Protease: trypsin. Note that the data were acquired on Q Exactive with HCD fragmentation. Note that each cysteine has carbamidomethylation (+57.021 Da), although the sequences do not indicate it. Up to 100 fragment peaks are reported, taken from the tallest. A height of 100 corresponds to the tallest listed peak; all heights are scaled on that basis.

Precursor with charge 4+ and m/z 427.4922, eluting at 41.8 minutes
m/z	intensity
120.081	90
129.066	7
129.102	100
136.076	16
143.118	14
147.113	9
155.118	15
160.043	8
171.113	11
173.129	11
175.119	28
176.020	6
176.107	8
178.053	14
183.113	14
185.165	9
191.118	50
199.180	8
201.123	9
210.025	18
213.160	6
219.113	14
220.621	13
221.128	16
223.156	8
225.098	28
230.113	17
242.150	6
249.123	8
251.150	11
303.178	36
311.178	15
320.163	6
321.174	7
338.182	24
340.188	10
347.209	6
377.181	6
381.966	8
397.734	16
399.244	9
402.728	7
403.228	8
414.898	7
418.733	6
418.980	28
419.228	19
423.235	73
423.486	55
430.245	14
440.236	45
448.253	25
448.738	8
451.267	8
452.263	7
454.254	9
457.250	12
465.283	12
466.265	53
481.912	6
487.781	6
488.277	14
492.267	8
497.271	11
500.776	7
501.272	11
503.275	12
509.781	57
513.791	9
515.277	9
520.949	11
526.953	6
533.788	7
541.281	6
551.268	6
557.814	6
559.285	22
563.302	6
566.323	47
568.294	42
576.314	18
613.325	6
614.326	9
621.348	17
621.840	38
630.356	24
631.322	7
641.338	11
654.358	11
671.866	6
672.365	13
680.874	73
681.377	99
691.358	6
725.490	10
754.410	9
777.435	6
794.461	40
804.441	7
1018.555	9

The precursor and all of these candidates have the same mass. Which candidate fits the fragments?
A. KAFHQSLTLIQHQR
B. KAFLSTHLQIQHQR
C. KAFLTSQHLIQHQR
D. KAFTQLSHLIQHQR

KAFTQLSHLIQHQR, labeled D. The matched b and y ions number 17 for A, 13 for B, 18 for C and 25 for D.

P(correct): 0.99
Identified fragments: 120.081 is F immonium | 173.129 is LS-CO internal | 175.119 is y1 | 183.113 is b2-NH3 | 191.118 is AF-CO internal | 201.123 is LS internal | 219.113 is AF internal | 220.621 is y3++ | 221.128 is FT-CO internal | 223.156 is HL-CO internal | 225.098 is SH internal | 230.113 is TQ internal | 242.150 is QL internal | 249.123 is FT internal | 251.150 is HL internal | 303.178 is y2 | 311.178 is y7+++ | 320.163 is AFT internal | 338.182 is LSH internal | 340.188 is y8+++ | 347.209 is b3 | 377.181 is FTQ internal | 397.734 is y6++ | 423.235 is precursor-NH3++++ | 423.486 is precursor-NH3++++ M+1 | 430.245 is b4-H2O | 440.236 is y3 | 448.253 is b4 | 448.738 is b8-NH3++ | 451.267 is LSHL internal | 454.254 is y11+++ | 457.250 is b8++ | 466.265 is y7++ | 500.776 is y8-H2O++ | 501.272 is y8-NH3++ | 503.275 is y12+++ | 509.781 is y8++ | 513.791 is b9++ | 526.953 is y13+++ | 551.268 is y4-NH3 | 557.814 is y9-NH3++ | 559.285 is b5-NH3 | 566.323 is y9++ | 568.294 is y4 | 576.314 is b5 | 621.348 is y10-H2O++ | 621.840 is y10-NH3++ | 630.356 is y10++ | 671.866 is y11-H2O++ | 672.365 is b6-NH3 | 680.874 is y11++ | 681.377 is y5 | 754.410 is y12++ | 777.435 is y6-NH3 | 794.461 is y6 | 1018.555 is y8